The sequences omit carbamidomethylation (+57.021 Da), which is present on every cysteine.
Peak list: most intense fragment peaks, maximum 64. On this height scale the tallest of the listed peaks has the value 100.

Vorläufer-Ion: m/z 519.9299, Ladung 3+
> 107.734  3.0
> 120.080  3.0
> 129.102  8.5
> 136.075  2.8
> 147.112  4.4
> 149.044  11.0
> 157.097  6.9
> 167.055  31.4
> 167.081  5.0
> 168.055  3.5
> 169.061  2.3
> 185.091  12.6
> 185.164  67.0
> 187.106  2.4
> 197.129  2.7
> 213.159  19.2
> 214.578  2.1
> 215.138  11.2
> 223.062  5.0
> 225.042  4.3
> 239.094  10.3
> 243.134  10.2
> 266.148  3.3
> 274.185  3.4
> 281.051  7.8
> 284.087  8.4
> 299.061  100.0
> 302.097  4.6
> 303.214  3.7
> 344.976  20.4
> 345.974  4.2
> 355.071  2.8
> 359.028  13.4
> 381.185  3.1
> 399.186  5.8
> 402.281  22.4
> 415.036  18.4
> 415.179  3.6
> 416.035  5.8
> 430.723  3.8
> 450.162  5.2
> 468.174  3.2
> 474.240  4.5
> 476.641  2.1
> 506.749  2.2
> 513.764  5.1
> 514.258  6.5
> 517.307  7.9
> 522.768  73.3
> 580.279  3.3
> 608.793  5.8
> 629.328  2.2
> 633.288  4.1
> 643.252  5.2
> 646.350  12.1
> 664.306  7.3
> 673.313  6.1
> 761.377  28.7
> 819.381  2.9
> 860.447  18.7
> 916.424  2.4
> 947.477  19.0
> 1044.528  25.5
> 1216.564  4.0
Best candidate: VLEGDPSVDEDVRK (prob. 0.99)
Monoisotopic mass: 1556.7682 Da
Bond coverage: 12 of 13
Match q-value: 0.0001
Source protein: Uncharacterized protein (ASPBRDRAFT_193969, A0A1L9UUE7)
Protein positions: 1191-1204
Precursor neutral mass: 1556.768 Da
Order taken from the database: V1-L2
Peak annotations:
> 107.734  3.0 none
> 120.080  3.0 none
> 129.102  8.5 y1-H2O
> 136.075  2.8 none
> 147.112  4.4 y1
> 149.044  11.0 none
> 157.097  6.9 internal PS-CO
> 167.055  31.4 none
> 167.081  5.0 internal PS-H2O
> 168.055  3.5 none
> 169.061  2.3 none
> 185.091  12.6 internal PS
> 185.164  67.0 a2
> 187.106  2.4 internal SV
> 197.129  2.7 none
> 213.159  19.2 b2
> 214.578  2.1 none
> 215.138  11.2 internal LE-CO
> 223.062  5.0 none
> 225.042  4.3 none
> 239.094  10.3 none
> 243.134  10.2 internal LE
> 266.148  3.3 none
> 274.185  3.4 none
> 281.051  7.8 none
> 284.087  8.4 internal EGD-H2O
> 299.061  100.0 none
> 302.097  4.6 internal EGD
> 303.214  3.7 y2
> 344.976  20.4 none
> 345.974  4.2 none
> 355.071  2.8 none
> 359.028  13.4 none
> 381.185  3.1 none
> 399.186  5.8 internal DPSV
> 402.281  22.4 y3
> 415.036  18.4 none
> 415.179  3.6 internal LEGD
> 416.035  5.8 none
> 430.723  3.8 y7^2
> 450.162  5.2 none
> 468.174  3.2 none
> 474.240  4.5 y8^2
> 476.641  2.1 none
> 506.749  2.2 none
> 513.764  5.1 y9-H2O^2
> 514.258  6.5 none
> 517.307  7.9 y4
> 522.768  73.3 y9^2
> 580.279  3.3 y10^2
> 608.793  5.8 y11^2
> 629.328  2.2 y5-NH3
> 633.288  4.1 none
> 643.252  5.2 internal PSVDED
> 646.350  12.1 y5
> 664.306  7.3 y12-H2O^2
> 673.313  6.1 y12^2
> 761.377  28.7 y6
> 819.381  2.9 none
> 860.447  18.7 y7
> 916.424  2.4 none
> 947.477  19.0 y8
> 1044.528  25.5 y9
> 1216.564  4.0 none

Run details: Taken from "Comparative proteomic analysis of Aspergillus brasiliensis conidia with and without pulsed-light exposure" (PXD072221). Sample species: Aspergillus brasiliensis CBS 101740. Recorded for this sample: strain: CBS 101740; material: conidia; treatment: pulsed light; dose: 1.24 J/cm2. The peptides result from digestion with trypsin. Recorded on Q Exactive HF.